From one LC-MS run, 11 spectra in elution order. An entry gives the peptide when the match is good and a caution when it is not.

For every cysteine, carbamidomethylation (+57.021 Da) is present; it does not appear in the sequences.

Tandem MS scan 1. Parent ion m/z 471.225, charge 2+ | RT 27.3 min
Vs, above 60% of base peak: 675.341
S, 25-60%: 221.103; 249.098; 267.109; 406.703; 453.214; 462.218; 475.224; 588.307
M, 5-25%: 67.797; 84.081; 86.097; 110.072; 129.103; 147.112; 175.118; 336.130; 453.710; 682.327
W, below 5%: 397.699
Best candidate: EHSLGQDR - toss-up; or EHSIGQDR - toss-up
Mass alone cannot separate the I and L versions.
Identified fragments (top candidate):
175.118	y1
475.224	y4
588.307	y5
675.341	y6
406.703	y7^2
267.109	b2
397.699	y7-18^2
249.098	b2-18
336.130	b3-18
462.218	precursor-18^2
86.097	Imm-L/I
110.072	Imm-H

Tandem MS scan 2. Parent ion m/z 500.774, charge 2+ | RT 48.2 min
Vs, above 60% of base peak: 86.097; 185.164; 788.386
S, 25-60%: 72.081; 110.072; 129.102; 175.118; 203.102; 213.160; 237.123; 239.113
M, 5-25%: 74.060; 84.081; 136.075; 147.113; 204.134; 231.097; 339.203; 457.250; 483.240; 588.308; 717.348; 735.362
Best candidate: LVAEGEQVR - very likely
Monoisotopic mass: 999.5349 Da
Cleavages seen: 4 of 8
Identified fragments:
175.118	y1
588.308	y5
717.348	y6
788.386	y7
213.160	b2
185.164	a2
72.081	Imm-V
86.097	Imm-L/I

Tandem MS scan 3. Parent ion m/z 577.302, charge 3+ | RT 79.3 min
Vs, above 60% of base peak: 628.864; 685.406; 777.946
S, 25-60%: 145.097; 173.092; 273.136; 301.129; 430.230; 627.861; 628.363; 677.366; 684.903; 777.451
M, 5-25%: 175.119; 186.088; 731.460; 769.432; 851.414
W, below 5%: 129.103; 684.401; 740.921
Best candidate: no confident match

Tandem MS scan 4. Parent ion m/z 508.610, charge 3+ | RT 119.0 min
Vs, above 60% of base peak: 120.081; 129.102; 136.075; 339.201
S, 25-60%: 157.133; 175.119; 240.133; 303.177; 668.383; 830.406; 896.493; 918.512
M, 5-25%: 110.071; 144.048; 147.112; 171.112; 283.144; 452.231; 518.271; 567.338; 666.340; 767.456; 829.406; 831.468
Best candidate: LGGGTEIEVTAAHLR - very likely
Monoisotopic mass: 1522.8104 Da
Cleavages seen: 6 of 14
Identified fragments:
175.119	y1
567.338	y5
668.383	y6
767.456	y7
896.493	y8
171.112	b2
110.071	Imm-H

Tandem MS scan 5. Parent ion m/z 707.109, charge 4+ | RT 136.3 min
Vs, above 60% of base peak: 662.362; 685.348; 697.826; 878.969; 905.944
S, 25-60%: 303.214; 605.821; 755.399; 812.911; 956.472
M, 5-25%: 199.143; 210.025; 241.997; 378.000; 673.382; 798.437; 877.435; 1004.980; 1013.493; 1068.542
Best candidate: unidentified

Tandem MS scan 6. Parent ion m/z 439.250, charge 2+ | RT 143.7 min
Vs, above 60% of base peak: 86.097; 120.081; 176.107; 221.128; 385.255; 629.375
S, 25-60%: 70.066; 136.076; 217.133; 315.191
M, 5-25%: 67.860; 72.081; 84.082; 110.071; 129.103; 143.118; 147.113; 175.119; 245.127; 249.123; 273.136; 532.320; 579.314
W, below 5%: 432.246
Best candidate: FTPFPLR - likely
Identified fragments:
175.119	y1
385.255	y3
532.320	y4
629.375	y5
315.191	y5^2
249.123	b2
221.128	a2
217.133	int PF-28
245.127	int PF
70.066	Imm-P
86.097	Imm-L/I
120.081	Imm-F

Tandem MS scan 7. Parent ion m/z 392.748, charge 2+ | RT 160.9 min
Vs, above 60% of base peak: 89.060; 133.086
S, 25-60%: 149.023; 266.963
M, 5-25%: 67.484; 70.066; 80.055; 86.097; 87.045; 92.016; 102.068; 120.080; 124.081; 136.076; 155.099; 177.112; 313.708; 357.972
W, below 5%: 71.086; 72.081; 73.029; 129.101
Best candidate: not identified

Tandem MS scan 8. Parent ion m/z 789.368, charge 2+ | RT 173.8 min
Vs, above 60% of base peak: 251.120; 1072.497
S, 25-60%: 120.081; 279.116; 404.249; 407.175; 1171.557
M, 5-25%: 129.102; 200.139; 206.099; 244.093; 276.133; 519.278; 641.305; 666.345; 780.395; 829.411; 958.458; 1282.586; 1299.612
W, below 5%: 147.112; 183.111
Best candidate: M(ox)MKPGMGTYDRFK - long shot; or MM(ox)KPGMGTYDRFK - long shot
The site of the modification is ambiguous.
Identified fragments (top candidate):
147.112	y1
829.411	y6
1171.557	y10
407.175	b3
129.102	y1-18
120.081	Imm-F

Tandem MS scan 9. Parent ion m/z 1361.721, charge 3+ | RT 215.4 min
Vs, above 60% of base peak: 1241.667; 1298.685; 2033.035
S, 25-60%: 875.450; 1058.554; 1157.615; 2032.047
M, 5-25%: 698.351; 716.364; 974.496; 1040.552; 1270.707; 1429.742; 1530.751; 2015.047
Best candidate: no reliable match

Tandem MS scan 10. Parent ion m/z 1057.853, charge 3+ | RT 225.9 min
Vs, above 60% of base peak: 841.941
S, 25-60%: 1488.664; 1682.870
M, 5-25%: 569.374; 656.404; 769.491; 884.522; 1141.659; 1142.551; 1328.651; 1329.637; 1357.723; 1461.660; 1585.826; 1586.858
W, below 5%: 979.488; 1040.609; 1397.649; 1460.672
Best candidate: FSRPLTGGYYWCPPMSETGVDLSPLLRA via the M+1 peak - very likely
Monoisotopic mass: 3169.5365 Da
Cleavages seen: 12 of 27
Identified fragments:
569.374	y5
656.404	y6
769.491	y7
884.522	y8
1040.609	y10
1141.659	y11
1357.723	y13
1585.826	y15
1682.870	y16
841.941	y16^2
979.488	b9
1142.551	b10
1328.651	b11
1488.664	b12
1397.649	b25-18^2
1460.672	a12

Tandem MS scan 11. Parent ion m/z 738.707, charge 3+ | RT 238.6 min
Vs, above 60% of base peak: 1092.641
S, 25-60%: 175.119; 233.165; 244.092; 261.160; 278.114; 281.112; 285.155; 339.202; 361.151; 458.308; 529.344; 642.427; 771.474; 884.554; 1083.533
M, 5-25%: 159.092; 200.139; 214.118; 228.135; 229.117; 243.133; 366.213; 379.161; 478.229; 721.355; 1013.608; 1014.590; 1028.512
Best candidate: QNQDASDNAGSLELEIAALVR - very likely
Monoisotopic mass: 2213.0924 Da
Cleavages seen: 6 of 20
Identified fragments:
175.119	y1
458.308	y4
529.344	y5
642.427	y6
771.474	y7
884.554	y8

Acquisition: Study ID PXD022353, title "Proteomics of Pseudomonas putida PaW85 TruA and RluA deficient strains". Sampled organism(s): Pseudomonas putida KT2440. Recorded for this sample: strain: PaW85 (KT2440 isogenic); material: whole cells; genotype: rluA deletion; medium: M9 glucose + casamino acids; time: mid-log phase. Digestion was done with trypsin. Measurements were performed with LTQ Orbitrap XL as the instrument.